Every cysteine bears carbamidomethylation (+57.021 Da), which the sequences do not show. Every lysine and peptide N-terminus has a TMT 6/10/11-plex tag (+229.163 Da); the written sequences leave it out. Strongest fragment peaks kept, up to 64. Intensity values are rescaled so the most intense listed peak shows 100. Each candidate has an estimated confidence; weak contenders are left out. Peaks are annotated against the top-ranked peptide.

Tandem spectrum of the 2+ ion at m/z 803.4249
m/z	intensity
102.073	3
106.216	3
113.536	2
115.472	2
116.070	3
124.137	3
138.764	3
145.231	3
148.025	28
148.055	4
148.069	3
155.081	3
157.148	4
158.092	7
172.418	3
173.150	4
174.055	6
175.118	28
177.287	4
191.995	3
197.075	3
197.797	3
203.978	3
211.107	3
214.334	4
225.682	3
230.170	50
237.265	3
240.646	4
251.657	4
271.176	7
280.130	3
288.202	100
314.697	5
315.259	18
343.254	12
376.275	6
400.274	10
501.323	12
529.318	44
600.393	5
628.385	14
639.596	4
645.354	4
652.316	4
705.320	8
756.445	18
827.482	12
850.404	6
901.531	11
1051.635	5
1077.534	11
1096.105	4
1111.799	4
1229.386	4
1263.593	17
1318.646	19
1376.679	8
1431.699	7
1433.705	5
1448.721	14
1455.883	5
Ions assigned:
175.118 y1
288.202 y2
850.404 y7
1077.534 y9
1263.593 y11
343.254 b1
400.274 b2
529.318 b3
628.385 b4
756.445 b5
827.482 b6
1318.646 b10
158.092 y1-NH3
271.176 y2-NH3
705.320 y5-NH3
315.259 a1
501.323 a3
600.393 a4
230.170 intact tag
Candidates:
#1 LGEVQAGW(+3.99)EDLR [fairly confident]
Mods: oxidation to kynurenine on W8
Formula: C67[13C]4H113N18[15N]O23
Monoisotopic mass: 1604.8361 Da
Precursor mass error: -0.5 ppm
Explained intensity: 66%
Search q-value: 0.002
From protein: Spectrin beta chain (Sptbn2, Q68FG2)
Protein positions: 1040-1051
Measured neutral mass: 1604.835 Da
Residues the ladder does not order: G7-D10

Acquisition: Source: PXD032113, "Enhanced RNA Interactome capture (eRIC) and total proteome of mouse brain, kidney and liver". Organism: Mus musculus. Experimental condition: strain: C57BL/6J; genotype: wild type. The proteins were cleaved with trypsin. These spectra were measured on Orbitrap Fusion Lumos.